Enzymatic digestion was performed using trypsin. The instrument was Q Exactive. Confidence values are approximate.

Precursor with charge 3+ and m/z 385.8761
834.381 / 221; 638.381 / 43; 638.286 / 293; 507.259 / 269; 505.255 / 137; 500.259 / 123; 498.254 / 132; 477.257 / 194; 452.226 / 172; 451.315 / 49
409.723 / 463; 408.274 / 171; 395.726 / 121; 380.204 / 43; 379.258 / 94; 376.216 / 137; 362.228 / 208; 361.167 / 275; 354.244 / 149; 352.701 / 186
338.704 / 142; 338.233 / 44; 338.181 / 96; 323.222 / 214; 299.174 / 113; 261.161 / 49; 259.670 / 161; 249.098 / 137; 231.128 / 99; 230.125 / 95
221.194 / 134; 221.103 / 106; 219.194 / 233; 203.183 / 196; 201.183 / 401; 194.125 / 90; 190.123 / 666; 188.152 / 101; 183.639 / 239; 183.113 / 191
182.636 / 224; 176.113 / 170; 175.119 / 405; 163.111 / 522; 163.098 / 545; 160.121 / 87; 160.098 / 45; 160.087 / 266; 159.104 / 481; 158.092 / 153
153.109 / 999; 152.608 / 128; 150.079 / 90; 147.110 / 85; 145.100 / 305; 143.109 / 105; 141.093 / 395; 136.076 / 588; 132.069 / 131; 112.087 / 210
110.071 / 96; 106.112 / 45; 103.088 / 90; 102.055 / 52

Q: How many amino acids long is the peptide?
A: It contains 7 residues.

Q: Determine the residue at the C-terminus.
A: The residue is arginine (R).

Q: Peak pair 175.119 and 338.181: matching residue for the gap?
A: They sit 163.062 apart, and that matches tyrosine (Y) (residue mass 163.063).

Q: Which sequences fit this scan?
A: (itraq8)-GRGENYR 95%

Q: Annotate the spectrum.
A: imm E 102.055, imm R-NH3 112.087, imm Y 136.076, y1-NH3 158.092, y1 175.119, b2++ 259.670, y2 338.181, b4++ 352.701, b1 362.228, precursor-NH3+++ 380.204, b5++ 409.723, y3 452.226, y5 638.286

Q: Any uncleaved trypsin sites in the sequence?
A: 1, located after R2.

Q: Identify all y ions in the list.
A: y1, y2, y3 and y5.

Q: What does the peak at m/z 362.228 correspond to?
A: m/z 362.228 = b1; the first residue (G), charge 1+.

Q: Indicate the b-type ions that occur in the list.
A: b1, b2, b4 and b5.